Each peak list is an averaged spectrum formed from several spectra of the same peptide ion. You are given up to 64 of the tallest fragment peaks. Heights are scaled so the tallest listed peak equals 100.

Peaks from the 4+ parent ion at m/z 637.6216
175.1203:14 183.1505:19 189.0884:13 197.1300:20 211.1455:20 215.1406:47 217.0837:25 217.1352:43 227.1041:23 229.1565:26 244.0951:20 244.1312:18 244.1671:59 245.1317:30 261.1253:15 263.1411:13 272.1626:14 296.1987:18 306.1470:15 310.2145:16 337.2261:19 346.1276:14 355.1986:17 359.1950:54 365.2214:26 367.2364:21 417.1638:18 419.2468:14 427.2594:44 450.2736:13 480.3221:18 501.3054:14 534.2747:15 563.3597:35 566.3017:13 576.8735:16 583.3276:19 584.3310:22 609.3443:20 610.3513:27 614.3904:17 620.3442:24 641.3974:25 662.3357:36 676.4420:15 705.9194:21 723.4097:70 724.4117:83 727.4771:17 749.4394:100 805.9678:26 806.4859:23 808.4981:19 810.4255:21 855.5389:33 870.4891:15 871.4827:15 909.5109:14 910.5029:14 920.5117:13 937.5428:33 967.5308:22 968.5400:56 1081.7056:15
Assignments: 244.1671 [y2 +PK]; 501.3054 [y4 +KE]; 614.3904 [y5 +L]; 727.4771 [y6 +I]; 855.5389 [y7 +Q]; 1081.7056 [y9 +LI]; 576.8735 [y10(2+) +A]; 641.3974 [y11(2+) +E]; 705.9194 [y12(2+) +E]; 749.4394 [y13(2+) +S]; 211.1455 [b2 +LP]; 310.2145 [b3 +V]; 480.3221 [b5 +VA]; 808.4981 [b8 +TLN]; 937.5428 [b9 +E]; 355.1986 [y3-H2O]; 563.3597 [b6-H2O]; 676.4420 [b7-H2O]; 920.5117 [b9-NH3]; 183.1505 [a2]; 272.1626 [int VAT]; 296.1987 [int PVV]; 346.1276 [int SEE]; 367.2364 [int PVVA]; 417.1638 [int SEEA]; 427.2594 [int EALI]
Proposed sequence: LPVVATLNELSEEALIQILKEPK (prob. 99%)
Mods: none
Theoretical neutral mass: 2546.4571 Da
Bond coverage: 15 of 22
Stretches of unproven order: L1-P2, V4-A5, T6-N8, K20-E21, P22-K23

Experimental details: The biological source of the sample is Escherichia coli. MS2 fragmentation method: HCD.